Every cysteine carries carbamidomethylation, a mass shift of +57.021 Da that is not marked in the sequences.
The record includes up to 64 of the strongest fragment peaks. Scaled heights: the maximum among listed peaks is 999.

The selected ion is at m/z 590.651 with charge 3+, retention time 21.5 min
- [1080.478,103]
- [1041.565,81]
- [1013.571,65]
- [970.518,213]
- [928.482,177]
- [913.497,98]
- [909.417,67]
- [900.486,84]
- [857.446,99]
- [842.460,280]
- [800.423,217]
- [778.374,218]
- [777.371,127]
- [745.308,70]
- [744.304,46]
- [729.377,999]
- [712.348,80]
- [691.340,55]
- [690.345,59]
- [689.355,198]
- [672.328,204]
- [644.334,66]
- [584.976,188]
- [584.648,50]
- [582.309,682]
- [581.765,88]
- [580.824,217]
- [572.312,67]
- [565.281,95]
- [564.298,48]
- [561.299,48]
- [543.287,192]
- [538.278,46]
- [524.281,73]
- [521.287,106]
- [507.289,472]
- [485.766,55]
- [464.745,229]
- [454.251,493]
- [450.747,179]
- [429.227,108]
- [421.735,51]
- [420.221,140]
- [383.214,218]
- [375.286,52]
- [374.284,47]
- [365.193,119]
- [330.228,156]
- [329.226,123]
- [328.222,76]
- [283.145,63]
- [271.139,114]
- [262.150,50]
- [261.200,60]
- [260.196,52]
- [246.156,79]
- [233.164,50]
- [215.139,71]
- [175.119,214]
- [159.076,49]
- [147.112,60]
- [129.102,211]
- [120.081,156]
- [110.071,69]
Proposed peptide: ASLRDEKGALFQAHAR 99%
Mods: none
Share of listed intensity explained: 65%
Cleavages seen: 12 of 15
Neutral mass: 1768.931 Da
Peaks accounted for:
- y1 +R, 175.119
- y2 +A, 246.156
- y3 +H, 383.214
- y4 +A, 454.251
- y5 +Q, 582.309
- y6 +F, 729.377
- y6++, 365.193
- y7 +L, 842.460
- y7++, 421.735
- y8 +A, 913.497
- y9 +G, 970.518
- y9++, 485.766
- b2 +AS, 159.076
- b5 +LRD, 543.287
- b6 +E, 672.328
- b7 +K, 800.423
- b8 +G, 857.446
- b8++, 429.227
- b9 +A, 928.482
- b9++, 464.745
- b10 +L, 1041.565
- b10++, 521.287
- y5-NH3, 565.281
- y5-NH3++, 283.145
- y6-NH3, 712.348
- b8-H2O++, 420.221
- a6, 644.334
- a9, 900.486
- a10, 1013.571
- parent-H2O+++, 584.648
- parent-NH3+++, 584.976
- immonium H, 110.071
- immonium F, 120.081

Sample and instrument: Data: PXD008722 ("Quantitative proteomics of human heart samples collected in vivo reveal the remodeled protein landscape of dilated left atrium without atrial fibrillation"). The biological material was derived from Homo sapiens. Sample details: material: right atrium biopsy; clinical group: mitral valve regurgitation; fraction: 2. Cleaved with trypsin. Instrument: Q Exactive (fragmentation by HCD).